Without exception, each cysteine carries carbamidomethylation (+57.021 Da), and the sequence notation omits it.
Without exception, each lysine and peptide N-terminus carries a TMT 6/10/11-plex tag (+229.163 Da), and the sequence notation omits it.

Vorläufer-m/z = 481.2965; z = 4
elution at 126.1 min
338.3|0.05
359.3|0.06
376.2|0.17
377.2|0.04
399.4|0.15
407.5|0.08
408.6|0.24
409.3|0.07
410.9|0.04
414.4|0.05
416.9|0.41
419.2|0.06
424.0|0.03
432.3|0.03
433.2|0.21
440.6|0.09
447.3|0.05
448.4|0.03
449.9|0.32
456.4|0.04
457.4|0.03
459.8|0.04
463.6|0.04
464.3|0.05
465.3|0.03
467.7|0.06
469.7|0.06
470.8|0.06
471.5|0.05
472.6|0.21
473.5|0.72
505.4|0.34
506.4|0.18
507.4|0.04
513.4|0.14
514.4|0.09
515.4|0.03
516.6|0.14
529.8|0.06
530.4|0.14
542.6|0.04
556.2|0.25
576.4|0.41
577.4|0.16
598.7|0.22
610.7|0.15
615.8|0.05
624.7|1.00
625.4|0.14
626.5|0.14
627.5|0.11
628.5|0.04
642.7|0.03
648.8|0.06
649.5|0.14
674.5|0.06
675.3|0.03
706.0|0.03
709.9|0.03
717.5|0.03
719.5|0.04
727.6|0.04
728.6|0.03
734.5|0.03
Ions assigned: 376.2 (y1) | 377.2 (y1 iso1) | 414.4 (b2) | 416.9 (b9(3+)) | 433.2 (y9(3+) or b6(2+)) | 449.9 (b10(3+)) | 473.5 (b11(3+)) | 505.4 (y2) | 513.4 (b3) | 516.6 (b12(3+)) | 556.2 (b8(2+)) | 576.4 (y3) | 577.4 (y3 iso1) | 598.7 (y8(2+)) | 624.7 (b9(2+)) | 626.5 (b4) | 727.6 (b5)
Top hit: ALVITHFVHVAEK
Est. probability: 99%
Also possible: none found
Mods: only the fixed ones
Elemental formula: C85[13C]8H150N20[15N]2O21
Calculated mass: 1921.1555 Da
Precursor error: +0.7 ppm
Protein's organism: Homo sapiens

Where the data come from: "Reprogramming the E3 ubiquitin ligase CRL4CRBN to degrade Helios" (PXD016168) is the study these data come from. The analysed material came from Homo sapiens. The sample was digested using trypsin. Instrument used: Orbitrap Fusion Lumos. Fragmentation used: CID. Fragments were measured at unit resolution, so match them within 0.5 m/z.